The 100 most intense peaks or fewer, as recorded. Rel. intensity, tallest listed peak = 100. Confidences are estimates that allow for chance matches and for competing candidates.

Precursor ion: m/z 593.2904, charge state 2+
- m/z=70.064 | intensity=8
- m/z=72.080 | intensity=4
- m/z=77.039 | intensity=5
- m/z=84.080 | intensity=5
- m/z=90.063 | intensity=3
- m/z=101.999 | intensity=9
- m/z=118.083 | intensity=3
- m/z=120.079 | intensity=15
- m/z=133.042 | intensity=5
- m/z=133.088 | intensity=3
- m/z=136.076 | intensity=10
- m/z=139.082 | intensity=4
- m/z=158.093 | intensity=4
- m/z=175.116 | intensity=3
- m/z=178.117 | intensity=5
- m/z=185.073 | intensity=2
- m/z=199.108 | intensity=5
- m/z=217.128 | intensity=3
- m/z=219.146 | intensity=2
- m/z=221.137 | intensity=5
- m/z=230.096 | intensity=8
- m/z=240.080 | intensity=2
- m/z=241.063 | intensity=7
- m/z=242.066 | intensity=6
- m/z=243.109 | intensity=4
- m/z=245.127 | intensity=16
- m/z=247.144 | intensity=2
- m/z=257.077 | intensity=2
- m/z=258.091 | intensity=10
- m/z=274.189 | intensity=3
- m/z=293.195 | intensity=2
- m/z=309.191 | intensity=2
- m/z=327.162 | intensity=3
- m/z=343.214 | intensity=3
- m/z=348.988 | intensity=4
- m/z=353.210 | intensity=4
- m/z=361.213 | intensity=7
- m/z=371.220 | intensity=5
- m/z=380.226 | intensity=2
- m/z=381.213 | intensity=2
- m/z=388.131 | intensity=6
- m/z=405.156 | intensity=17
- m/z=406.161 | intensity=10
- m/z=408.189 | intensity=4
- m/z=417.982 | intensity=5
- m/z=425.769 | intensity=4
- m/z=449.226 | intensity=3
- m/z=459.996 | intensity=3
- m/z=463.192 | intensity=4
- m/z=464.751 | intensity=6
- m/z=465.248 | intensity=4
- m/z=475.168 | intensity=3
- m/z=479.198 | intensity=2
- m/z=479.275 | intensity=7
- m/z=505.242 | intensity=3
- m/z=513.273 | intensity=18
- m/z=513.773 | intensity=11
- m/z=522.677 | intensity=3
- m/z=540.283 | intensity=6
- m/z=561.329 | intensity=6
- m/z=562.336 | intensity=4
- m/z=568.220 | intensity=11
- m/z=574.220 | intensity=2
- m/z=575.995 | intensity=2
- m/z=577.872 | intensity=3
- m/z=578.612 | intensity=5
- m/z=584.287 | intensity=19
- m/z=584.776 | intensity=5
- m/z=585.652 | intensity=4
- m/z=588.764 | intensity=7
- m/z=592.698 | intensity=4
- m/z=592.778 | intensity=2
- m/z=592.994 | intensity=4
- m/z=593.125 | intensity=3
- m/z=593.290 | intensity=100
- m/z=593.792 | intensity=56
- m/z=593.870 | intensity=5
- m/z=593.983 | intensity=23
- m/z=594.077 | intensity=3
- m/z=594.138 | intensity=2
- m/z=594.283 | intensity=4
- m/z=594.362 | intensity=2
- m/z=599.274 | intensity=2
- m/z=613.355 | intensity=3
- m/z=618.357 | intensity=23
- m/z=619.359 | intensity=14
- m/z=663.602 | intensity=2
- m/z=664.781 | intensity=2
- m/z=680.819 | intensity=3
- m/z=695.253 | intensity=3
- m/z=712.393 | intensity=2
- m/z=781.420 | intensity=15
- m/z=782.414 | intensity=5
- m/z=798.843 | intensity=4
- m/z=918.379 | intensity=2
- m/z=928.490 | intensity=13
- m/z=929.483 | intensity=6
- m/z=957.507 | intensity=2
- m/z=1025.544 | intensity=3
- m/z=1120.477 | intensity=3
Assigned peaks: 175.116: y1, 274.189: y2, 361.213: y3, 561.329: y5, 618.357: y6, 781.420: y7, 928.490: y8, 464.751: y8 2+, 1025.544: y9, 513.273: y9 2+, 258.091: b2, 405.156: b3, 568.220: b4, 158.093: y1-NH3, 343.214: y3-H2O, 240.080: b2-H2O, 133.042: a1, 230.096: a2, 584.287: parent-H2O 2+, 584.776: parent-NH3 2+, 593.290: parent 2+, 245.127: int PF, 408.189: int PFY, 70.064: immonium P, 72.080: immonium V, 120.079: immonium F, 136.076: immonium Y, 406.161: b3 isotope, 513.773: y9 2+ isotope, 562.336: y5 isotope, 593.792: parent 2+ isotope, 619.359: y6 isotope
Potential peptides:
1) C[Carbamidomethyl]PFYGSLSVR	very strong
Formula: C53H80N14O15S | Theoretical neutral mass: 1184.5648 Da | Precursor error: +1.2 ppm | Matched intensity: 62% | Organism: Haloferax mediterranei

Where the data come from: The sample was prepared from Haloferax mediterranei ATCC 33500. Cleavage enzyme: trypsin. Fragmentation was done with CID.